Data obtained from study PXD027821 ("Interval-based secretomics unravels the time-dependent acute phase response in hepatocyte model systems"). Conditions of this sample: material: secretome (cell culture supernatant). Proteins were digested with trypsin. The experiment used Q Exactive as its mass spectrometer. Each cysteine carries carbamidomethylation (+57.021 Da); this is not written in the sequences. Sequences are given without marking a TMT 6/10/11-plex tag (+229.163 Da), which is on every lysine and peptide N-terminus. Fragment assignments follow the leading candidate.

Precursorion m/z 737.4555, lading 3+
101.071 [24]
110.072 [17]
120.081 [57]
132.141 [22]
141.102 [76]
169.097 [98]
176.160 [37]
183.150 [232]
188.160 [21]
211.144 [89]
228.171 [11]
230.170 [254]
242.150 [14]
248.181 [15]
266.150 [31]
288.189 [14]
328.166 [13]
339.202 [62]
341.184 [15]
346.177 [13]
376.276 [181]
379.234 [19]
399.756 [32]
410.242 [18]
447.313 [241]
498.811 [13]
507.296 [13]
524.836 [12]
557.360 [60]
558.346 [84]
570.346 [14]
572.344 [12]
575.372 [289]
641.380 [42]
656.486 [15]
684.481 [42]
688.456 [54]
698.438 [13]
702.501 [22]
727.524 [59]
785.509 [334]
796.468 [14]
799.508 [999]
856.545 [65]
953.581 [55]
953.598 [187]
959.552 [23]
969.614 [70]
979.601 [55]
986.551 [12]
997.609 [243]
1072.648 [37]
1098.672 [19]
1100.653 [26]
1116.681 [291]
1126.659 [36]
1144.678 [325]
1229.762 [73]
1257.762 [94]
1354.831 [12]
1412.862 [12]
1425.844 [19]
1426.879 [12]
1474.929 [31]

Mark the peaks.
| m/z | ion |
|---|---|
| 376.28 | y1+ |
| 447.31 | y2+ |
| 575.37 | y3+ |
| 288.19 | y3++ |
| 688.46 | y4+ |
| 785.51 | y5+ |
| 856.55 | y6+ |
| 953.60 | y7+ |
| 684.48 | b2+ |
| 799.51 | b3+ |
| 997.61 | b5+ |
| 1144.68 | b6+ |
| 1257.76 | b7+ |
| 1425.84 | b9+ |
| 557.36 | y3-H2O+ |
| 558.35 | y3-NH3+ |
| 979.60 | b5-H2O+ |
| 1126.66 | b6-H2O+ |
| 656.49 | a2+ |
| 969.61 | a5+ |
| 1116.68 | a6+ |
| 1229.76 | a7+ |
| 141.10 | PA-CO internal |
| 169.10 | PA internal |
| 183.15 | IP-CO internal |
| 211.14 | IP internal |
| 242.15 | IQ internal |
| 266.15 | PAP internal |
| 328.17 | PTF-H2O internal |
| 339.20 | PIQ internal |
| 346.18 | PTF internal |
| 379.23 | IPAP internal |
| 410.24 | APIQ internal |
| 507.30 | PAPIQ internal |
| 570.35 | KDP internal |
| 101.07 | imm Q |
| 120.08 | imm F |
| 230.17 | tag ion |

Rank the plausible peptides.
PKDPTFIPAPIQAK
Probability correct: 0.99
Next best: none

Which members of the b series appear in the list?
b2, b3, b5, b6, b7 and b9.

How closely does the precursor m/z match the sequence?
A theoretical m/z of 737.4554 puts the error at +0.2 ppm.

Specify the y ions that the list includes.
y1, y2, y3, y4, y5, y6 and y7.